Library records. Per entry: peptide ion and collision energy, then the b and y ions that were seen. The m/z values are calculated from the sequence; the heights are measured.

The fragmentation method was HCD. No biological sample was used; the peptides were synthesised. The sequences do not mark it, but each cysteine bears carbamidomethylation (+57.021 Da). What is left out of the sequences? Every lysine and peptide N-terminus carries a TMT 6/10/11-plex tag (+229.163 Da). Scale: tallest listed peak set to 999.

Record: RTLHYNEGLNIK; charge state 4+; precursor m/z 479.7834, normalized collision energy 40
245.1835, 20 <y2++>
246.4922, 20 <b4+++>
300.7052, 20 <b3++>
338.8609, 60 <b6+++>
369.2346, 430 <b4++>
376.2757, 999 <y1>
381.8751, 20 <b7+++>
386.2713, 40 <b1>
400.8823, 30 <b8+++>
450.7663, 180 <b5++>
489.3598, 220 <y2>
507.7878, 430 <b6++>
508.8005, 60 <y7++>
572.3090, 210 <b7++>
600.4031, 40 <b3>
600.8198, 470 <b8++>
603.4027, 150 <y3>
657.3618, 50 <b9++>
714.3833, 50 <b10++>
715.4037, 30 <y10++>
900.5253, 30 <b5>

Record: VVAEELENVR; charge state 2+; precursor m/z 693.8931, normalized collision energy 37
175.1190, 759 <y1>
274.1874, 160 <y2>
329.2386, 999 <b1>
388.2303, 460 <y3>
428.3070, 509 <b2>
499.3441, 340 <b3>
517.2729, 90 <y4>
628.3867, 500 <b4>
630.3569, 380 <y5>
757.4293, 999 <b5>
759.3995, 300 <y6>
870.5134, 340 <b6>
888.4421, 150 <y7>
959.4792, 440 <y8>
999.5560, 350 <b7>
1058.5476, 739 <y9>
1113.5989, 200 <b8>

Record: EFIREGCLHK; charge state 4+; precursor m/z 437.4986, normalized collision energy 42
257.1710, 260 <y2++>
313.7130, 10 <y3++>
359.2128, 300 <b1>
376.2757, 999 <y1>
388.2368, 100 <b4++>
422.2390, 20 <y5++>
452.7581, 70 <b5++>
463.5938, 10 <y9+++>
481.2689, 230 <b6++>
486.7603, 10 <y6++>
506.2812, 260 <b2>
513.3347, 280 <y2>
561.2842, 280 <b7++>
617.8262, 20 <b8++>
619.3653, 90 <b3>
621.3529, 20 <y8++>
626.4187, 20 <y3>
686.3557, 10 <b9++>
694.8871, 30 <y9++>

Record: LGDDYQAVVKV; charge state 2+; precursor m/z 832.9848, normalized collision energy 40
343.2543, 450 <b1>
400.2757, 160 <b2>
475.3441, 679 <y2>
515.3027, 679 <b3>
574.4125, 430 <y3>
630.3297, 999 <b4>
673.4810, 170 <y4>
744.5181, 160 <y5>
774.4453, 60 <b10++>
793.3929, 210 <b5>
872.5767, 50 <y6>
921.4515, 450 <b6>
992.4886, 480 <b7>
1035.6400, 90 <y7>
1091.5570, 270 <b8>
1150.6670, 50 <y8>
1190.6255, 120 <b9>
1265.6938, 10 <y9>
1322.7153, 40 <y10>

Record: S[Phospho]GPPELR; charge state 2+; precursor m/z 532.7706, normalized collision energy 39
175.1190, 450 <y1>
288.2030, 999 <y2>
306.1792, 40 <y5++>
397.1686, 140 <b1>
417.2456, 10 <y3>
454.1900, 70 <b2>
514.2984, 60 <y4>
551.2428, 80 <b3>
611.3511, 160 <y5>
668.3726, 230 <y6>
777.3381, 180 <b5>
890.4222, 20 <b6>

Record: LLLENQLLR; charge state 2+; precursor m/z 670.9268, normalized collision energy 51
175.1190, 709 <y1>
288.2030, 100 <y2>
343.2543, 889 <b1>
401.2871, 50 <y3>
456.3383, 999 <b2>
529.3456, 40 <y4>
569.4224, 549 <b3>
643.3886, 100 <y5>
698.4650, 440 <b4>
772.4312, 30 <y6>
812.5079, 150 <b5>
885.5153, 30 <y7>
940.5665, 20 <b6>
998.5993, 20 <y8>

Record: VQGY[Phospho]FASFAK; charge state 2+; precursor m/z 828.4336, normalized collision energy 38
329.2386, 999 <b1>
376.2757, 759 <y1>
447.3128, 500 <y2>
457.2972, 629 <b2>
514.3187, 240 <b3>
594.3813, 290 <y3>
681.4133, 400 <y4>
752.4504, 260 <y5>
757.3483, 260 <b4>
899.5188, 220 <y6>
904.4167, 190 <b5>
975.4539, 130 <b6>
1062.4858, 70 <b7>
1142.5485, 50 <y7>
1199.5699, 180 <y8>
1209.5543, 50 <b8>
1280.5914, 110 <b9>

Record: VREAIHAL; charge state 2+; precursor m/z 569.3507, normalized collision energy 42
132.1019, 184 <y1>
203.1390, 122 <y2>
340.1979, 357 <y3>
343.2133, 489 <b4++>
399.7554, 367 <b5++>
453.2820, 31 <y4>
468.2849, 999 <b6++>
485.3397, 112 <b2>
503.8034, 214 <b7++>
614.3823, 173 <b3>
685.4194, 479 <b4>
798.5035, 724 <b5>
809.4628, 41 <y7>
935.5624, 61 <b6>

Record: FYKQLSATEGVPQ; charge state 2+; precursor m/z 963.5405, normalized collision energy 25
147.0764, 20 <y1>
244.1292, 509 <y2>
343.1976, 10 <y3>
648.8895, 10 <b7++>
699.4133, 20 <b8++>
763.9346, 70 <b9++>
792.4453, 260 <b10++>
841.9796, 999 <b11++>
890.5059, 20 <b12++>
1583.8834, 20 <b10>
1682.9518, 110 <b11>

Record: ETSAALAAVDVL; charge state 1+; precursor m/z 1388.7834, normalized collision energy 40
359.2128, 370 <b1>
460.2605, 270 <b2>
547.2925, 589 <b3>
618.3297, 909 <b4>
689.3668, 999 <b5>
802.4508, 420 <b6>
873.4879, 230 <b7>
944.5250, 60 <b8>